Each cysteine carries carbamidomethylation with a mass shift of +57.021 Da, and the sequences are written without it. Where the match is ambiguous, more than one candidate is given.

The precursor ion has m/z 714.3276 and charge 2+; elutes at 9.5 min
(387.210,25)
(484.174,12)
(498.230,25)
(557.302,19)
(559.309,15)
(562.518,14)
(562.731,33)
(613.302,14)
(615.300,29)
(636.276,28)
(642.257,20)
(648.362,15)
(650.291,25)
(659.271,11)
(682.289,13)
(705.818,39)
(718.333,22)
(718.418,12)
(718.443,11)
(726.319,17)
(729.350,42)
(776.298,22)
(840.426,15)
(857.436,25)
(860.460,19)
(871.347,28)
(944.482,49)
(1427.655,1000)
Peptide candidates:
- SDGSHSKGDGIPDR (confidence 0.90)
Modifications: none
Matched intensity: 16%
Bond coverage: 5 of 13
Observed mass: 1426.641 Da
Matched peaks:
y9 944.48
y7 729.35
parent-NH3 2+ 705.82
b9 871.35
y8 857.44
y5 557.30
y8-NH3 840.43
y12 2+ 613.30
b7-NH3 682.29
b5 484.17

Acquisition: The digesting enzyme was trypsin. Acquisition instrument: Q Exactive.